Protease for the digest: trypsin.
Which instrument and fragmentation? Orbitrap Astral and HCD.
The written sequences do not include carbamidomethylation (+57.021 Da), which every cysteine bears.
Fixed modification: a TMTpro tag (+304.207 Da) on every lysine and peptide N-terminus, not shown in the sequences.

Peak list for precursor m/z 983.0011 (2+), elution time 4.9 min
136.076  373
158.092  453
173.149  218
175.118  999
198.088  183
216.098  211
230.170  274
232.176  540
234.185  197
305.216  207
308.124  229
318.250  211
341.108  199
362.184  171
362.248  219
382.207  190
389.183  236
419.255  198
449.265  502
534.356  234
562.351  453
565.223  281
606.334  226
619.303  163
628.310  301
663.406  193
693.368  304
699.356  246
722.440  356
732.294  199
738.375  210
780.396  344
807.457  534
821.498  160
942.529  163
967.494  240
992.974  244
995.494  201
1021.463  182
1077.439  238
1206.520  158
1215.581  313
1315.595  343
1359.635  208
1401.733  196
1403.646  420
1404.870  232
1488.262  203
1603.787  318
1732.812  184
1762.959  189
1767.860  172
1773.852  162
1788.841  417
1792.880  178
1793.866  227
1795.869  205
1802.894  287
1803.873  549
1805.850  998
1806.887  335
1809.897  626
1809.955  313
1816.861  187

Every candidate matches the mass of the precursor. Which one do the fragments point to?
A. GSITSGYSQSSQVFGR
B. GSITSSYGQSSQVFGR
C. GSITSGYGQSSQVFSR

Answer: A
b and y ions matched in the spectrum: 12 for A, 10 for B and 9 for C.

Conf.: confident, 99%
Peak identities: y1 (175.118); b6 (807.457); b2 (449.265); y1-NH3 (158.092); b3 (562.351); y13 (1403.646); Imm-Y (136.076); y7 (780.396); y15 (1603.787); y11 (1215.581); y6 (693.368); a3 (534.356); SGY internal (308.124); y5 (606.334); whole tag (305.216); y9 (995.494); b4 (663.406); y3-NH3 (362.184); b15-NH3 (1773.852)